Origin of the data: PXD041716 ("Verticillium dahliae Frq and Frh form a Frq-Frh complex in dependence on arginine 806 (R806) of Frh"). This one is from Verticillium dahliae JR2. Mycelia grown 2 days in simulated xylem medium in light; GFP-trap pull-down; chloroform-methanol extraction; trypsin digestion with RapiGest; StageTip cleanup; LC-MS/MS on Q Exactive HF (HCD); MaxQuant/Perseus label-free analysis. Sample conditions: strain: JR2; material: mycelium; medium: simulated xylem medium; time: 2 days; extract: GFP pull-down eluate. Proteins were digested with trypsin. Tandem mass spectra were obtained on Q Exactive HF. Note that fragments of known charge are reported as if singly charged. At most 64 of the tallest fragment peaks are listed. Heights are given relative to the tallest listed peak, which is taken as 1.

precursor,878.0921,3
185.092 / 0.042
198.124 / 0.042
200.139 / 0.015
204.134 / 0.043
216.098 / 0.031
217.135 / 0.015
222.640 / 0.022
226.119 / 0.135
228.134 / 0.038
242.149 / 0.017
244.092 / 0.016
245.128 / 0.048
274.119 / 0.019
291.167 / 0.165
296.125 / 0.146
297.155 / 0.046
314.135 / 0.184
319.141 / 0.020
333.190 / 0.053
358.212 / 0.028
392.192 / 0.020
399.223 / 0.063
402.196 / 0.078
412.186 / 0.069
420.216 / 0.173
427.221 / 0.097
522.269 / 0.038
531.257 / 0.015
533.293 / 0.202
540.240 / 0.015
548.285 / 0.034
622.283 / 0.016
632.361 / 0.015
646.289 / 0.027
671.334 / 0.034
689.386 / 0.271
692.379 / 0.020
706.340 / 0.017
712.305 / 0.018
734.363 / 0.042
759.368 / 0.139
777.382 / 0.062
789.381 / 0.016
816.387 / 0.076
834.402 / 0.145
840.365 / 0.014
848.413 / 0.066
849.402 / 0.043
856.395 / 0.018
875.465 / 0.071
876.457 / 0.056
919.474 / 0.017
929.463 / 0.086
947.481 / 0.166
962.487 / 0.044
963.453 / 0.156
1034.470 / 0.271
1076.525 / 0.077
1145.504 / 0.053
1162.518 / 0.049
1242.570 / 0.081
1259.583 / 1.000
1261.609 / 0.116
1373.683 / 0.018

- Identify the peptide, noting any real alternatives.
  GLASDGGLYIPSEIPQADNWQSWK, probability 0.99

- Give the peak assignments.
  333.190 -> y2 +WK, 420.216 -> y3 +S, 548.285 -> y4 +Q, 734.363 -> y5 +W, 848.413 -> y6 +N, 1034.470 -> y8 +AD, 1162.518 -> y9 +Q, 1259.583 -> y10 +P, 242.149 -> b3 +GLA, 671.334 -> b8, 834.402 -> b9 +Y, 947.481 -> b10 +I, 1373.683 -> b14, 531.257 -> y4-NH3, 1145.504 -> y9-NH3, 1242.570 -> y10-NH3, 540.240 -> b7-H2O, 816.387 -> b9-H2O, 929.463 -> b10-H2O, 185.092 -> internal PS, 198.124 -> internal PQ-CO, 216.098 -> internal QS, 226.119 -> internal PQ, 228.134 -> internal GGL, 274.119 -> internal SW, 296.125 -> internal PSE-H2O, 297.155 -> internal PQA, 314.135 -> internal PSE, 427.221 -> internal IPSE, 712.305 -> internal PQADNW

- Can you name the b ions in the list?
  b3, b8, b9, b10 and b14.

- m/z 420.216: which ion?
  At m/z 420.216: y3, corresponding to the last 3 residues (SWK), charge 1+.

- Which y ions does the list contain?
  y2, y3, y4, y5, y6, y8, y9 and y10.

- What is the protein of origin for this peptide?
  Threonine synthase (BJF96_g7971, A0AA44WBW3), residues 48 to 71; number of other genes with the same peptide: 1.